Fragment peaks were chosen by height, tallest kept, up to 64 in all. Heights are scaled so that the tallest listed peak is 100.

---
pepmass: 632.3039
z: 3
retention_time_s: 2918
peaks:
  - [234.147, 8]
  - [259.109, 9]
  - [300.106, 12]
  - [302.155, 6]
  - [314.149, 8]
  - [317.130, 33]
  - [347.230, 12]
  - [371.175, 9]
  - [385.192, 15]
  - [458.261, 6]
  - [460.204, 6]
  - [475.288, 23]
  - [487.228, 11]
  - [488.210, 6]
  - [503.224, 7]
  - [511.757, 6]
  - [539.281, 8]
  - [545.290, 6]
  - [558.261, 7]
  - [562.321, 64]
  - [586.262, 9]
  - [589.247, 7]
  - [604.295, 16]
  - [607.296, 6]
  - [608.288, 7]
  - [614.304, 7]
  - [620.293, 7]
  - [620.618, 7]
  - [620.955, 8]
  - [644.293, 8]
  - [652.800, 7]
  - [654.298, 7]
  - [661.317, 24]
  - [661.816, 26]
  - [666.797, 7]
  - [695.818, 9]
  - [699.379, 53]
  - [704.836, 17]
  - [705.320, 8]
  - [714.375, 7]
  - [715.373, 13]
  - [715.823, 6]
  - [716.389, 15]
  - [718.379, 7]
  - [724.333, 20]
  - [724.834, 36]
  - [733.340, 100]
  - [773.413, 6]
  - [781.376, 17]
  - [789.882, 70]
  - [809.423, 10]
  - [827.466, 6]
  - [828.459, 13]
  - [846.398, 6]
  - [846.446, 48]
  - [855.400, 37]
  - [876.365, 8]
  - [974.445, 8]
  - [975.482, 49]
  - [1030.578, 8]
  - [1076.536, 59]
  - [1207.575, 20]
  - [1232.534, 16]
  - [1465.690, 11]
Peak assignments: y2 +SK at 234.147, y3 +I at 347.230, y4 +Q at 475.288, y5 +S at 562.321, y6 +H at 699.379, y7 +F at 846.446, y8 +E at 975.482, y9 +T at 1076.536, y10 +M at 1207.575, y10++ at 604.295, y11++ +N at 661.317, y12++ +S at 704.836, y13 +G at 1465.690, y13++ at 733.340, y14++ +L at 789.882, y15++ +M at 855.400, b3 +GQM at 317.130, b5 +LG at 487.228, y4-NH3 at 458.261, y5-NH3 at 545.290, y11-NH3++ at 652.800, y12-H2O++ at 695.818, y13-H2O++ at 724.333, y13-NH3++ at 724.834, y14-NH3++ at 781.376, y15-H2O++ at 846.398, b3-NH3 at 300.106, MLG internal at 302.155, y11++ isotope at 661.816
ID: GQMLGSNMTEFHSQISK
How sure: very strong, 99%
Other contenders: none close
Modified residues: none
Error: +9.8 ppm
Bond coverage: 14 of 16
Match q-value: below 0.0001
Source protein: Cytoplasmic dynein 1 heavy chain 1 (DYNC1H1, Q14204)
Taxon: Homo sapiens
Neutral mass: 1893.890 Da
Stretches of unproven order: G1-Q2, S16-K17

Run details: Source organism: Homo sapiens. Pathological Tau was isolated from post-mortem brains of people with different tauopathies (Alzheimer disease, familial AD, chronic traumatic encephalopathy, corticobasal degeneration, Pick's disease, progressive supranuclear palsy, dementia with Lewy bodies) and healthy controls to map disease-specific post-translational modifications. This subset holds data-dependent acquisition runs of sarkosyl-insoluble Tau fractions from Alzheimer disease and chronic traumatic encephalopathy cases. Recorded for this sample: material: cerebral cortex; clinical group: Alzheimer disease; extract: sarkosyl-insoluble fraction. The protease used was trypsin. The measurements were made on timsTOF Pro.